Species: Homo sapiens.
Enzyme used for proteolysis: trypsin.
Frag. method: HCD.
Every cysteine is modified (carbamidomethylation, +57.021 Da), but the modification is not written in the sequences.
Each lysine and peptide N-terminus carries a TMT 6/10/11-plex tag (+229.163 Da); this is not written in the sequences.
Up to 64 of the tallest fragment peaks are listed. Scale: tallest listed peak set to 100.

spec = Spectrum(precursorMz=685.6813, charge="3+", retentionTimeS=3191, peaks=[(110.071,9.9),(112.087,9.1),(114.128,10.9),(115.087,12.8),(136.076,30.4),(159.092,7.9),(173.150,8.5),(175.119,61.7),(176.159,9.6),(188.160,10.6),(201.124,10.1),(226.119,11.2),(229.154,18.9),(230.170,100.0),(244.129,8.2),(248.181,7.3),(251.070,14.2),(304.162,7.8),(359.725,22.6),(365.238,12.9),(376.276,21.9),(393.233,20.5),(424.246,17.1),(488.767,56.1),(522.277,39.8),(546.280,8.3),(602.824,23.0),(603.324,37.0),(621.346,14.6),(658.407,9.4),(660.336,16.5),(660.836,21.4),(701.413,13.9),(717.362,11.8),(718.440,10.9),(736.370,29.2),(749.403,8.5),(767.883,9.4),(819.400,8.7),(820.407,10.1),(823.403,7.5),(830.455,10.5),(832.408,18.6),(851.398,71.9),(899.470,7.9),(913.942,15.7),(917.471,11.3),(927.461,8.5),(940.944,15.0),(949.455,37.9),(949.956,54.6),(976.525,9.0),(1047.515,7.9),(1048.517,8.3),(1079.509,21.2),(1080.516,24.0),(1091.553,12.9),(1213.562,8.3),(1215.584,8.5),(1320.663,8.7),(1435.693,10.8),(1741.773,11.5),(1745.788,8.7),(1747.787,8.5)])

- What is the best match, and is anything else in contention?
  YEVDDIDEEGKER
Probability: 99%

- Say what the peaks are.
  y1 (175.119), y2 (304.162), y4 (718.440), y4^2 (359.725), y5^2 (424.246), y6 (976.525), y6^2 (488.767), y7 (1091.553), y7^2 (546.280), y8^2 (602.824), y9^2 (660.336), b1 (393.233), b2 (522.277), b3 (621.346), b4 (736.370), b5 (851.398), b7 (1079.509), y4-NH3 (701.413), y5-NH3 (830.455), a1 (365.238), a5 (823.403), imm. R-NH3 (112.087), imm. Y (136.076), cleaved tag (230.170), y9^2 13C (660.836), b7 13C (1080.516)

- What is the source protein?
  SAGA-associated factor 29 (SGF29, Q96ES7), residues 190 to 202.

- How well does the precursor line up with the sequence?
  From the calculated m/z, 685.6809, an error of +0.5 ppm follows.

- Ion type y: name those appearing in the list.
  y1, y2, y4, y5, y6, y7, y8 and y9.

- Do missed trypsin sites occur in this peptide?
  1: after K11.